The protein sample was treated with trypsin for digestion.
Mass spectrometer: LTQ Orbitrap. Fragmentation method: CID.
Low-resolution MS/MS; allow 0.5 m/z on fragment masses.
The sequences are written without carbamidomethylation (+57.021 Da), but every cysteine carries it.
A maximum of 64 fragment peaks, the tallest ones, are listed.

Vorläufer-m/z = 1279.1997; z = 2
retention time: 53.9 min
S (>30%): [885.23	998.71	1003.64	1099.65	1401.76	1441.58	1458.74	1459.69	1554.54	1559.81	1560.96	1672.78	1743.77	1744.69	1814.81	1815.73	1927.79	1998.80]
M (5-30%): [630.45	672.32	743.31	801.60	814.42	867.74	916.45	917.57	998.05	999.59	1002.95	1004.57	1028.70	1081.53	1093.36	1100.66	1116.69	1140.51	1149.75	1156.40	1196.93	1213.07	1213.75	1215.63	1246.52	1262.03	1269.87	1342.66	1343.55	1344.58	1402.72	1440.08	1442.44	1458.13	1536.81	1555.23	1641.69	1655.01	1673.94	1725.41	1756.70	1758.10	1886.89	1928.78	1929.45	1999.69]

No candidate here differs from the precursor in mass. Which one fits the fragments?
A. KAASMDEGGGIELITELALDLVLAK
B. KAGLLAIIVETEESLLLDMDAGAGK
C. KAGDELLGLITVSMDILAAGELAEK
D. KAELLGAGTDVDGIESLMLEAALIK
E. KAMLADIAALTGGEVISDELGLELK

E
Matched b and y ions per candidate: 4 for A, 2 for B, 6 for C, 4 for D and 30 for E.

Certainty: very high
Matched peaks:
| m/z | ion |
|---|---|
| 630.45 | b6 |
| 672.32 | y6 |
| 743.31 | b7 |
| 801.60 | y7 |
| 814.42 | b8 |
| 885.23 | b9 |
| 916.45 | y8 |
| 998.71 | b10 |
| 999.59 | b10 isotope |
| 1003.64 | y9 |
| 1004.57 | y9 isotope |
| 1028.70 | b21^2+ |
| 1081.53 | b11-18 |
| 1099.65 | b11 |
| 1100.66 | b11 isotope |
| 1116.69 | y10 |
| 1140.51 | b23-18^2+ |
| 1149.75 | b23^2+ |
| 1156.40 | b12 |
| 1213.75 | b13 |
| 1215.63 | y11 |
| 1342.66 | b14 |
| 1343.55 | b14 isotope |
| 1401.76 | y13 |
| 1402.72 | y13 isotope |
| 1441.58 | b15 |
| 1442.44 | b15 isotope |
| 1458.74 | y14 |
| 1459.69 | y14 isotope |
| 1536.81 | b16-18 |
| 1559.81 | y15 |
| 1560.96 | y15 isotope |
| 1641.69 | b17 |
| 1672.78 | y16 |
| 1673.94 | y16 isotope |
| 1743.77 | y17 |
| 1744.69 | y17 isotope |
| 1756.70 | b18 |
| 1814.81 | y18 |
| 1815.73 | y18 isotope |
| 1927.79 | y19 |
| 1928.78 | y19 isotope |
| 1998.80 | b20 |
| 1999.69 | b20 isotope |